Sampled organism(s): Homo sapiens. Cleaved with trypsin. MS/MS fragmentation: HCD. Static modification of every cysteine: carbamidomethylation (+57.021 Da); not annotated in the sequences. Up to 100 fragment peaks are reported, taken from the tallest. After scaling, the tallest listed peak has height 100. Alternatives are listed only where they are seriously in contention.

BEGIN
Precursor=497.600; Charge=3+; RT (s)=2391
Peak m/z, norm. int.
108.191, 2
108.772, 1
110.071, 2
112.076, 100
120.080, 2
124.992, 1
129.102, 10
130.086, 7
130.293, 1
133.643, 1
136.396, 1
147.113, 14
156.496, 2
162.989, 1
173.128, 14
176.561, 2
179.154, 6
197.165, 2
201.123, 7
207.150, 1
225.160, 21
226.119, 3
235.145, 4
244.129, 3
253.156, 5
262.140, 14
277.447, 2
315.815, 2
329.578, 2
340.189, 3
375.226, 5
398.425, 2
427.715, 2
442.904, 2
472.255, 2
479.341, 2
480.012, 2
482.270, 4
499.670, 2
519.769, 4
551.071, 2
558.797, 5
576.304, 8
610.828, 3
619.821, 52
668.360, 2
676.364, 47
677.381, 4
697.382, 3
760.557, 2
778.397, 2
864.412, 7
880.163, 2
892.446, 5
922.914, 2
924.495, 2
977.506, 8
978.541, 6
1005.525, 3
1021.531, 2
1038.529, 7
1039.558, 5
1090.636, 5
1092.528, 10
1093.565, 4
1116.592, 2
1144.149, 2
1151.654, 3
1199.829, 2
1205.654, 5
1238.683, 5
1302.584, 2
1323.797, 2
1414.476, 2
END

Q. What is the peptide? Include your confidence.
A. (ac)-PISINYRTEIDK, firm

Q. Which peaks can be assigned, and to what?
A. [(112.076, "a1"), (619.821, "y10++"), (676.364, "y11++"), (225.160, "a2"), (262.140, "y2"), (173.128, "IS-CO internal"), (147.113, "y1"), (129.102, "y1-H2O"), (576.304, "y9++"), (130.086, "y1-NH3"), (201.123, "IS internal"), (1038.529, "y8"), (375.226, "y3"), (558.797, "b9++"), (253.156, "b2"), (519.769, "y8++"), (235.145, "b2-H2O"), (340.189, "b3"), (610.828, "y10-H2O++"), (244.129, "y2-H2O"), (1116.592, "b9"), (924.495, "y7")]

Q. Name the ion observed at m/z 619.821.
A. At m/z 619.821 the ion is y10++, which denotes the last 10 residues (SINYRTEIDK), charge 2+.